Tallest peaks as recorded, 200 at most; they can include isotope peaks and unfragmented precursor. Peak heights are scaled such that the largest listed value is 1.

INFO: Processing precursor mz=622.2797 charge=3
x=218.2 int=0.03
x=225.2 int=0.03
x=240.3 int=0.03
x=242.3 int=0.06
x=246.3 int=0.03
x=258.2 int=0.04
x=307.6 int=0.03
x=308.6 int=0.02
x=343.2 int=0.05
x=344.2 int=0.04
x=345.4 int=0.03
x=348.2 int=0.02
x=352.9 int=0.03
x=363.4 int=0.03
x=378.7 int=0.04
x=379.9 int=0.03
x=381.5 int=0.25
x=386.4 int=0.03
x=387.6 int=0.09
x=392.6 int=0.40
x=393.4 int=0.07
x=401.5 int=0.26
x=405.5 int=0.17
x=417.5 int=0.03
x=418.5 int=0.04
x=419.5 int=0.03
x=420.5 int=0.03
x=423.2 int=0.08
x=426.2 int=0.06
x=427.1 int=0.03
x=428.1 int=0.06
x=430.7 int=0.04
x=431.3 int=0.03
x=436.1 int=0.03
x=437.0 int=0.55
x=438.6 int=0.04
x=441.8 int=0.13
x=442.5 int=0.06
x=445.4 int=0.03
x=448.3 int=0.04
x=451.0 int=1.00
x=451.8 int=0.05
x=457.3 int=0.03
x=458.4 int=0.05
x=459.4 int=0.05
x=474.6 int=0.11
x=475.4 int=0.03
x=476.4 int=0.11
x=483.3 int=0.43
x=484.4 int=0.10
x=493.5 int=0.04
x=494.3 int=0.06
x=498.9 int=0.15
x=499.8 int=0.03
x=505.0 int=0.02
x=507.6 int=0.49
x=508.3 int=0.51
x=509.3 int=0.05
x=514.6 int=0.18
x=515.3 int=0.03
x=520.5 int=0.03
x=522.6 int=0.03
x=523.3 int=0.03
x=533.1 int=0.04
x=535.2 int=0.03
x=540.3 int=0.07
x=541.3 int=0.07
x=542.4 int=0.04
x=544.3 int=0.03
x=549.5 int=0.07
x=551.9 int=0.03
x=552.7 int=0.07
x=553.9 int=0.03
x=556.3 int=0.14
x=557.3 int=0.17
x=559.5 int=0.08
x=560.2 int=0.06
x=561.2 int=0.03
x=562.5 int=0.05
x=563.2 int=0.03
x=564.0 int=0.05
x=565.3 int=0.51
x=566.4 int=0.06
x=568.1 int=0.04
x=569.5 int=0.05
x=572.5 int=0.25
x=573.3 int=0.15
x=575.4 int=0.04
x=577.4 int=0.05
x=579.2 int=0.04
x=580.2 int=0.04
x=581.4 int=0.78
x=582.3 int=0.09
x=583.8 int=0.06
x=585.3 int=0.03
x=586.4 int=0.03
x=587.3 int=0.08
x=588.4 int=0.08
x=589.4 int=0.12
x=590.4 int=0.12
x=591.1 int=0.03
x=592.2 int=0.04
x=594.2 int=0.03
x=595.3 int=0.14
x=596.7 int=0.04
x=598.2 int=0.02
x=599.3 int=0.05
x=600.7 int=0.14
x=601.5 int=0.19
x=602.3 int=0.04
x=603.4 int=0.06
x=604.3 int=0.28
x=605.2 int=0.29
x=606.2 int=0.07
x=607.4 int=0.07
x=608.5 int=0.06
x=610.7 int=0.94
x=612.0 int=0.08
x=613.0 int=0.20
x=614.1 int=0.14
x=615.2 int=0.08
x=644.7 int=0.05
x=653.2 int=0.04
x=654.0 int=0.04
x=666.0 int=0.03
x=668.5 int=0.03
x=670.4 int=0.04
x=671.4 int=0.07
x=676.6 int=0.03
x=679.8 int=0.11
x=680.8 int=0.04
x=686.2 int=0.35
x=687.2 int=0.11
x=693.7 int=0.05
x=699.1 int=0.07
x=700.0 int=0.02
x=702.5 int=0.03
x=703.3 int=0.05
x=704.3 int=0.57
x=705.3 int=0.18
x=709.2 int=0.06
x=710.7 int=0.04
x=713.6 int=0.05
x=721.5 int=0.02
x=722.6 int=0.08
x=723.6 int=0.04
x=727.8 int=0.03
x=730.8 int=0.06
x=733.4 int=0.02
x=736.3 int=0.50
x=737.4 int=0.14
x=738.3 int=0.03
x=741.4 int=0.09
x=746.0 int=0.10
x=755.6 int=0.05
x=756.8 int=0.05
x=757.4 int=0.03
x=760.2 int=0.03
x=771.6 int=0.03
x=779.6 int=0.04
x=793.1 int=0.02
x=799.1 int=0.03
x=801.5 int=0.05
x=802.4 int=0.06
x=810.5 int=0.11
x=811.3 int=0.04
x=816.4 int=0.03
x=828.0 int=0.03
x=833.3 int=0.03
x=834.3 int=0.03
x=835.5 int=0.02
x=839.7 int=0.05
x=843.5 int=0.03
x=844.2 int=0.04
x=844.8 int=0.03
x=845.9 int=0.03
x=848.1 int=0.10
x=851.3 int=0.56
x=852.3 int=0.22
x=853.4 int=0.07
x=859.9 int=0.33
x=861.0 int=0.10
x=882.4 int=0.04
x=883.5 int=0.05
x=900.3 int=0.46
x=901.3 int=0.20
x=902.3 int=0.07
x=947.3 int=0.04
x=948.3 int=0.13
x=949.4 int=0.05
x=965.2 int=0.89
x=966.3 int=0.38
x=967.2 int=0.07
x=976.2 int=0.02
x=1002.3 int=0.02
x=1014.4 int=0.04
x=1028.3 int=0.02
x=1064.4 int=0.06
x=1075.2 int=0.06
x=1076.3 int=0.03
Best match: VAHHDGSPVNDDNNM[+15.9949]VK
ID confidence: 99%
Calculated monoisotopic mass: 1863.8170 Da; Precursor error: +0.2 ppm; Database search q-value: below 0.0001; Source protein: CD109 antigen (BEMITA_LOCUS9753, A0A9P0CGB8); Organism: Bemisia tabaci; Measured neutral mass: 1863.817 Da; Residues the ladder does not order: V1-A2, H3-D5, G6-S7, D12-N13, N14-M15
Marked peaks: 451.0 is b9++ | 965.2 is y8 | 581.4 is y10++ | 704.3 is b7 | 851.3 is y7 | 565.3 is b11++ | 736.3 is y6 | 507.6 is b10++ | 900.3 is b9 | 483.3 is y8++ | 966.3 is y8 M+1 | 686.2 is b7-H2O | 859.9 is b16++ | 604.3 is y5-NH3 | 401.5 is b8++ | 852.3 is y7 M+1 | 901.3 is b9 M+1 | 705.3 is b7 M+1 | 498.9 is b10-H2O++ | 737.4 is y6 M+1 | 556.3 is b11-H2O++ | 441.8 is b9-H2O++ | 810.5 is b15++ | 679.8 is b13++ | 687.2 is b7-H2O M+1 | 848.1 is y15++ | 560.2 is b5

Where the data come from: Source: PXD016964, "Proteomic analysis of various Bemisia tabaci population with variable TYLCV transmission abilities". Species of origin: Bemisia tabaci. Conditions of this sample: material: whole adult insects; medium: cotton seedlings. The protein sample was treated with trypsin for digestion. The peptides were measured on LTQ Orbitrap Velos. Fragment masses are of low resolution, good to about 0.5 m/z.